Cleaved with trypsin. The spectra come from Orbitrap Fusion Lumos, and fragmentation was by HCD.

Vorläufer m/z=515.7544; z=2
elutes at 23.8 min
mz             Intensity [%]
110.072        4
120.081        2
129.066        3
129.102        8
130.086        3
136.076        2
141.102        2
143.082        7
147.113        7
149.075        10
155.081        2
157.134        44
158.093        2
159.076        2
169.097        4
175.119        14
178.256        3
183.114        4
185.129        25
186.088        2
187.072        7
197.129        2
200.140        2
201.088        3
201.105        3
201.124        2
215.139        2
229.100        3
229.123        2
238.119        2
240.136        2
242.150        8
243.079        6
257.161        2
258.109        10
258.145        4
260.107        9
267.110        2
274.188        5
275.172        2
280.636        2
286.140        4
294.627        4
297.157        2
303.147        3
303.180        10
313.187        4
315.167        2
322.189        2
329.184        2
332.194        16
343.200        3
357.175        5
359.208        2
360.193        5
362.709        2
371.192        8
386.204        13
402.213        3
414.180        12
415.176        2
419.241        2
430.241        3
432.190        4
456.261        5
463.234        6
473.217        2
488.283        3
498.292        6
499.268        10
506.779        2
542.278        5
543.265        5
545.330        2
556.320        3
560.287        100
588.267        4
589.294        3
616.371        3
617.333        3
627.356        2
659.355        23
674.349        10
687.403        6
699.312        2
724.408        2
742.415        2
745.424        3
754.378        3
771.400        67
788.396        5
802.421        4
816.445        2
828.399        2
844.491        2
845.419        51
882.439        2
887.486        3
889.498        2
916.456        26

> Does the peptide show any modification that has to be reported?
None.

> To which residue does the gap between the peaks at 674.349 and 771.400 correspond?
The interval measures 97.051 and matches proline (P), residue mass 97.053.

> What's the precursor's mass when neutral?
Applying (m/z − 1.00728) × 2 yields 1029.494 Da.

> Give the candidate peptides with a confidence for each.
MQPGEELAR
Est. probability: 0.99
Lower-ranked matches: -

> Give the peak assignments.
y7 = 771.400; y1 = 175.119; y7^2 = 386.204; b4 = 414.180; y6 = 674.349; b2 = 260.107; b2-NH3 = 243.079; y4 = 488.283; y7-NH3 = 754.378; y8-NH3 = 882.439; y1-NH3 = 158.093
Another precursor seems to contribute: LAGEVPMGQK, 2+, precursor 515.28. Ions: y1 = 147.113; b2 = 185.129; b3 = 242.150; y2 = 275.172; y3 = 332.194; b4 = 371.192; y4 = 463.234; y5 = 560.287; y6 = 659.355; y7 = 788.396; y8 = 845.419; y9 = 916.456